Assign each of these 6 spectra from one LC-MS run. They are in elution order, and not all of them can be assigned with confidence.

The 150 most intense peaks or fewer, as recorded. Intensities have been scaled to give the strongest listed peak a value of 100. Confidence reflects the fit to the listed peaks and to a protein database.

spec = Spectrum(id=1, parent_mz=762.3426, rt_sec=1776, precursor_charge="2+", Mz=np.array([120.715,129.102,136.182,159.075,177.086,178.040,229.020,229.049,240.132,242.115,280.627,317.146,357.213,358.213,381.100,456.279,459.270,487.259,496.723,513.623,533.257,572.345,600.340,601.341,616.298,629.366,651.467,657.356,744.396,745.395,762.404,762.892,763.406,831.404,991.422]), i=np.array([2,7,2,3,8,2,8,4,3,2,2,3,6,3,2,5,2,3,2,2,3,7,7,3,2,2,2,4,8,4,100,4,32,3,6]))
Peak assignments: 177.086 y2, 991.422 b8, 357.213 b3, 456.279 b4, 831.404 b7, 533.257 y6, 159.075 y2-H2O, 317.146 y4-H2O, 240.132 b2-H2O
Possible peptides:
* KEVVC[Carbamidomethyl]TNC[Carbamidomethyl]PTGTTG (probable)

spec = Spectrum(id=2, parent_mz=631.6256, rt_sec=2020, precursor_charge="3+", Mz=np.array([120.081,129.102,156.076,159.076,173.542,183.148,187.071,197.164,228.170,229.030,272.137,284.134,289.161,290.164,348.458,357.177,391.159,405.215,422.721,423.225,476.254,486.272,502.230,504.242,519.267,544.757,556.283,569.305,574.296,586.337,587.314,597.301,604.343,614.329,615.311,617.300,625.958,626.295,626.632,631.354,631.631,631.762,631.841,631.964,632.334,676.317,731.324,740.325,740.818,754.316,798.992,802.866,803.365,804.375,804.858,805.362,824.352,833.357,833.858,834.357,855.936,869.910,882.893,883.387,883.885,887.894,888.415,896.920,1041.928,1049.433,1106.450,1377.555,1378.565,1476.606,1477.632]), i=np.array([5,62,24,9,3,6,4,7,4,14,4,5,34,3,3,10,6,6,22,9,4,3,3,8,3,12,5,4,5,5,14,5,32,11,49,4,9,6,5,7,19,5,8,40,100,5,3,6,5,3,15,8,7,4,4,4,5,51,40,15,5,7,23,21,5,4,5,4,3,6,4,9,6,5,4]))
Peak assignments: 833.357 y14++, 631.964 prec+++ 13C, 833.858 y14++ 13C, 289.161 y2, 882.893 y15++, 422.721 y7++, 883.387 y15++ 13C, 631.631 prec+++, 834.357 y14++ 13C2, 544.757 y9++, 423.225 y7++ 13C, 625.958 prec-NH3+++, 802.866 b14++, 803.365 b14++ 13C, 626.295 prec-NH3+++ 13C, 740.325 y12++, 1049.433 b9, 824.352 y14-H2O++, 556.283 y5-H2O, 883.885 y15++ 13C2, 120.081 Imm-F, 574.296 y5, 626.632 prec-NH3+++ 13C2, 228.170 b2, 805.362 y13++ 13C, 804.858 y13++, 272.137 b5++, 290.164 y2 13C, 731.324 y12-H2O++
Possible peptides:
* KVGEEFDEDNRGLDNR (confident)

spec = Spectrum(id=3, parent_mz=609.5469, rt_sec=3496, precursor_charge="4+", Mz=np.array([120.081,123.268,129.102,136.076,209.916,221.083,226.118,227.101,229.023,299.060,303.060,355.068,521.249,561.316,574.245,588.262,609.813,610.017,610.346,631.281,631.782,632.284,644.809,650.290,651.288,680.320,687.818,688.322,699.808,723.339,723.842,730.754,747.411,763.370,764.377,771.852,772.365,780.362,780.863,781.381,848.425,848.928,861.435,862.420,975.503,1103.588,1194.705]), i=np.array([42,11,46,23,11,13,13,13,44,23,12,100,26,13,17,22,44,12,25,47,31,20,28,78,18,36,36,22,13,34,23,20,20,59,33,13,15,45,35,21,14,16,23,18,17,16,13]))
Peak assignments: 650.290 y5, 763.370 y6, 631.281 b12++, 780.362 b15++, 687.818 b13++, 780.863 b15++ 13C, 723.339 b14++, 764.377 y6 13C, 631.782 b12++ 13C, 521.249 y4, 723.842 b14++ 13C, 688.322 b13++ 13C, 632.284 b12++ 13C2, 651.288 y5 13C, 771.852 b15-NH3++, 226.118 b5-H2O++
Possible peptides:
* KEGGPNPEHNSNLANILEVC[Carbamidomethyl]RS (probable)

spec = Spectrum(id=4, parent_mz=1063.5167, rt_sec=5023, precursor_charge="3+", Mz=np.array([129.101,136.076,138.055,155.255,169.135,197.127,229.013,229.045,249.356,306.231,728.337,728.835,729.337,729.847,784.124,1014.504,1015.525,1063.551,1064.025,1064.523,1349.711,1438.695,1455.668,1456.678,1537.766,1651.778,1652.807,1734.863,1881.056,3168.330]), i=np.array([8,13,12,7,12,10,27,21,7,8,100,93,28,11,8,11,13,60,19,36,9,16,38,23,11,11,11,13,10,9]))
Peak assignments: 728.337 y13++, 728.835 y13++ 13C, 1455.668 y13, 729.337 y13++ 13C2, 1456.678 y13 13C, 1438.695 b12, 136.076 Imm-Y, 169.135 b3-H2O++, 1537.766 b13, 1651.778 y15, 1014.504 b9, 197.127 int(VP)
Possible peptides:
* KLLSQEEGEYFNVPVPPEGSEANEELRQ (possible)

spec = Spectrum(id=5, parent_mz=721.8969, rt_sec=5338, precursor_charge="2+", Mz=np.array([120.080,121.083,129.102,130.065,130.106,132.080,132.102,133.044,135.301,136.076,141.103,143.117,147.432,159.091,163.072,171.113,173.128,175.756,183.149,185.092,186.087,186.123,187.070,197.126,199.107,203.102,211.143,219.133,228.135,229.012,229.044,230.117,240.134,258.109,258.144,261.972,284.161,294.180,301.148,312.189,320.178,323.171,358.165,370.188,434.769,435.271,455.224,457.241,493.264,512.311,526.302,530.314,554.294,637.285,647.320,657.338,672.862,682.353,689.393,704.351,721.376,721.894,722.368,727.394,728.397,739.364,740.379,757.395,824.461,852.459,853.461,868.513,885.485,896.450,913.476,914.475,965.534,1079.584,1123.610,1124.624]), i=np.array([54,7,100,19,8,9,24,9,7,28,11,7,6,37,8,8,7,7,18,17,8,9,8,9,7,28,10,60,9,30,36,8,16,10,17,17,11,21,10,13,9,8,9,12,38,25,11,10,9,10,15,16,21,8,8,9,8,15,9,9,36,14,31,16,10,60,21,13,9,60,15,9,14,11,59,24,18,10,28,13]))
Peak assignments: 219.133 y2, 913.476 b7, 159.091 Imm-W, 1123.610 b9, 914.475 b7 13C, 294.180 int(PLT-H2O), 258.144 b2, 727.394 b6, 240.134 b2-H2O, 530.314 y5, 721.894 prec++, 885.485 a7, 312.189 int(PLT), 896.450 b7-NH3, 512.311 y5-H2O, 457.241 b7++, 728.397 b6 13C, 320.178 y3
Possible peptides:
* KEVLQEWPLTTV (probable)
Likely interfering peptide: KGDGPVQGIINFEQKESNGPVKVWGSI, charge 4, m/z 721.63; its peaks: 132.102 y1, 186.123 b2, 301.148 b3, 455.224 b5, 554.294 b6, 682.353 b7, 689.393 y6, 852.459 b9, 965.534 b10, 1079.584 b11

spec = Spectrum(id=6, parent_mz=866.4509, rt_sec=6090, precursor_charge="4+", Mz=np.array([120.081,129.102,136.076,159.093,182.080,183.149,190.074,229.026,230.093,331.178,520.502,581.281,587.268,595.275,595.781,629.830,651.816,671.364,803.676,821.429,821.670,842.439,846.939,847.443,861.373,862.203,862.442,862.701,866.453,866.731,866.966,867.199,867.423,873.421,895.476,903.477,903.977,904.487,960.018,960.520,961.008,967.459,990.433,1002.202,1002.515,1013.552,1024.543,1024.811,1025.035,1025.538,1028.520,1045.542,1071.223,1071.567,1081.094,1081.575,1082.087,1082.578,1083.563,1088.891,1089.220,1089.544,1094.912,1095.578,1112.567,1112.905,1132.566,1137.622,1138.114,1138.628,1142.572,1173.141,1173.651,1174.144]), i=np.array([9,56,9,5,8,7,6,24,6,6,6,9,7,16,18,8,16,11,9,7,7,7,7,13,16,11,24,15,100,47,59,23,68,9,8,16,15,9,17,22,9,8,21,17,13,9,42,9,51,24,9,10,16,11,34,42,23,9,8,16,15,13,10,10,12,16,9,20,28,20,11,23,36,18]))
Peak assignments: 866.453 prec++++, 1024.543 y18++, 1173.651 y21++ 13C, 1081.094 y19++, 1173.141 y21++, 960.520 y17++ 13C, 1137.622 y20++, 1174.144 y21++ 13C2, 595.781 b12++ 13C, 960.018 y17++, 903.477 y16++, 861.373 b9, 595.275 b12++, 651.816 b13++, 903.977 y16++ 13C, 847.443 y15++ 13C, 862.203 prec-NH3++++, 904.487 y16++ 13C2, 136.076 Imm-Y, 1132.566 y10-NH3, 182.080 y1, 846.939 y15++, 331.178 b3
Possible peptides:
* KAMEGAGTDEKALIEILATRTNAEIRAINEAY (probable)

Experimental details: Organism: Homo sapiens. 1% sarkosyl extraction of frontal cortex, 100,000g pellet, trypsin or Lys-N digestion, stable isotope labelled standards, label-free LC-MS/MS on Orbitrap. The sample: material: frontal cortex; clinical group: Alzheimer's disease. Digestion of the proteins employed Lys-N. Mass spectrometer: Orbitrap Eclipse. Fragmentation method: HCD.